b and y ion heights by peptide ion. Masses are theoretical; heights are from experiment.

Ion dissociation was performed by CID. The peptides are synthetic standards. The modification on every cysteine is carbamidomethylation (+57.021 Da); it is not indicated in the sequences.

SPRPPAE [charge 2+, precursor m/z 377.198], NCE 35
#1 148.060|46 y1
#2 185.092|6 b2
#3 219.098|4 y2
#4 268.153|8 b5(2+)
#5 285.156|1 y5(2+)
#6 303.672|25 b6(2+)
#7 316.150|3 y3
#8 333.682|30 y6(2+)
#9 341.193|29 b3
#10 413.203|36 y4
#11 438.246|8 b4
#12 535.299|1 b5
#13 569.304|22 y5
#14 606.336|100 b6
#15 666.357|3 y6

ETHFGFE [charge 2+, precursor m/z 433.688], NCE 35
#1 148.060|100 y1
#2 295.129|17 y2
#3 352.150|11 y3
#4 360.161|6 b6(2+)
#5 368.156|8 b3
#6 499.219|8 y4
#7 515.225|6 b4
#8 572.246|6 b5
#9 636.278|6 y5
#10 719.315|44 b6

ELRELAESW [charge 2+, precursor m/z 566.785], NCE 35
#1 205.097|70 y1
#2 243.134|3 b2
#3 292.129|100 y2
#4 356.703|3 b6(2+)
#5 399.235|11 b3
#6 421.172|16 y3
#7 445.722|3 y7(2+)
#8 464.740|41 b8(2+)
#9 492.209|24 y4
#10 502.264|8 y8(2+)
#11 528.278|14 b4
#12 605.293|3 y5
#13 641.362|27 b5
#14 712.399|35 b6
#15 734.336|5 y6
#16 841.441|100 b7
#17 890.437|8 y7
#18 928.473|95 b8

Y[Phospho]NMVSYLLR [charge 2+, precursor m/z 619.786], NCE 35
#1 175.119|4 y1
#2 282.679|2 y4(2+)
#3 288.203|20 y2
#4 358.080|24 b2
#5 375.729|9 y6(2+)
#6 401.287|28 y3
#7 441.249|6 y7(2+)
#8 489.120|53 b3
#9 498.271|7 y8(2+)
#10 564.350|32 y4
#11 588.189|85 b4
#12 651.382|100 y5
#13 675.221|7 b5
#14 750.451|48 y6
#15 838.284|10 b6
#16 881.491|24 y7
#17 951.368|29 b7
#18 995.534|3 y8
#19 1064.452|34 b8

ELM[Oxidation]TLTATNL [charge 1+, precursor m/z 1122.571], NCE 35
#1 390.169|6 b3
#2 519.277|18 y5
#3 604.301|43 b5
#4 632.361|8 y6
#5 705.349|31 b6
#6 733.409|14 y7
#7 776.386|53 b7
#8 877.434|100 b8
#9 880.444|22 y8
#10 991.477|73 b9
#11 993.529|6 y9

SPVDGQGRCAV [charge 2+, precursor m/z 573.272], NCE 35
#1 185.092|7 b2
#2 189.123|2 y2
#3 284.160|16 b3
#4 349.154|8 y3
#5 374.182|2 y7(2+)
#6 399.187|42 b4
#7 456.209|13 b5
#8 479.214|24 b9(2+)
#9 481.230|15 y9(2+)
#10 505.255|33 y4
#11 514.733|100 b10(2+)
#12 529.756|32 y10(2+)
#13 562.277|45 y5
#14 584.267|8 b6
#15 690.335|12 y6
#16 747.357|61 y7
#17 797.390|18 b8
#18 862.384|73 y8
#19 957.421|6 b9
#20 961.452|16 y9
#21 1028.458|2 b10

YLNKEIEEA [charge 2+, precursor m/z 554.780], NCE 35
#1 219.098|8 y2
#2 277.155|21 b2
#3 348.140|8 y3
#4 391.198|5 b3
#5 445.735|11 b7(2+)
#6 461.224|4 y4
#7 510.256|100 b8(2+)
#8 519.293|9 b4
#9 590.267|4 y5
#10 648.335|7 b5
#11 718.362|7 y6
#12 761.419|38 b6
#13 832.405|53 y7
#14 890.462|53 b7
#15 945.489|2 y8
#16 1019.504|4 b8

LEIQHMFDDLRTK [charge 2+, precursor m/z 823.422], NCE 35
#1 243.134|6 b2
#2 248.160|2 y2
#3 356.218|3 b3
#4 404.262|6 y3
#5 484.277|3 b4
#6 513.258|1 y8(2+)
#7 517.346|100 y4
#8 581.787|20 y9(2+)
#9 621.336|23 b5
#10 632.373|48 y5
#11 645.817|14 y10(2+)
#12 699.845|23 b11(2+)
#13 702.359|68 y11(2+)
#14 747.400|17 y6
#15 750.369|17 b12(2+)
#16 752.376|35 b6
#17 766.880|13 y12(2+)
#18 894.468|52 y7
#19 899.444|14 b7
#20 1014.471|46 b8
#21 1025.508|58 y8
#22 1129.498|88 b9
#23 1162.567|63 y9
#24 1242.582|6 b10
#25 1290.626|7 y10
#26 1398.683|4 b11
#27 1403.710|3 y11

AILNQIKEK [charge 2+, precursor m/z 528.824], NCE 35
#1 185.128|16 b2
#2 276.155|6 y2
#3 298.213|13 b3
#4 380.222|3 y6(2+)
#5 436.764|100 y7(2+)
#6 493.306|7 y8(2+)
#7 517.334|2 y4
#8 540.314|2 b5
#9 759.436|45 y6
#10 781.493|7 b7
#11 872.520|50 y7
#12 910.536|9 b8

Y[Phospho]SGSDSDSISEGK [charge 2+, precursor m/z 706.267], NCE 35
#1 204.134|7 y2
#2 331.069|25 b2
#3 333.177|9 y3
#4 388.090|3 b3
#5 420.209|100 y4
#6 475.122|11 b4
#7 533.293|18 y5
#8 541.236|7 y11(2+)
#9 584.752|9 y12(2+)
#10 590.149|22 b5
#11 620.325|31 y6
#12 677.181|5 b6
#13 735.352|23 y7
#14 792.208|16 b7
#15 822.384|47 y8
#16 879.240|7 b8
#17 937.411|48 y9
#18 992.324|44 b9
#19 1024.443|21 y10
#20 1079.356|6 b10
#21 1081.464|83 y11
#22 1168.496|3 y12
#23 1208.399|21 b11
#24 1265.421|3 b12

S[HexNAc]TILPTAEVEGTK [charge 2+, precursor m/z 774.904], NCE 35
#1 305.182|2 y3
#2 392.166|1 b2
#3 434.225|1 y4
#4 466.240|3 y9(2+)
#5 505.250|1 b3
#6 522.782|2 y10(2+)
#7 533.293|2 y5
#8 579.324|8 y11(2+)
#9 618.334|7 b4
#10 662.336|4 y6
#11 715.387|2 b5
#12 733.373|2 y7
#13 816.435|1 b6
#14 834.420|2 y8
#15 931.473|100 y9
#16 1044.557|17 y10
#17 1157.641|8 y11

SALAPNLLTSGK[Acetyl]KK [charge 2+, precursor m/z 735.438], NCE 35
#1 272.160|12 b3
#2 275.208|1 y2
#3 343.198|7 b4
#4 445.313|1 y3
#5 502.335|4 y4
#6 515.816|2 y9(2+)
#7 554.293|1 b6
#8 564.343|86 y10(2+)
#9 589.367|9 y5
#10 599.861|37 y11(2+)
#11 656.403|19 y12(2+)
#12 667.377|3 b7
#13 690.414|20 y6
#14 691.922|4 y13(2+)
#15 780.461|2 b8
#16 803.499|17 y7
#17 881.509|1 b9
#18 916.583|6 y8
#19 1030.625|5 y9
#20 1127.678|100 y10
#21 1195.668|2 b12
#22 1198.715|10 y11
#23 1323.763|2 b13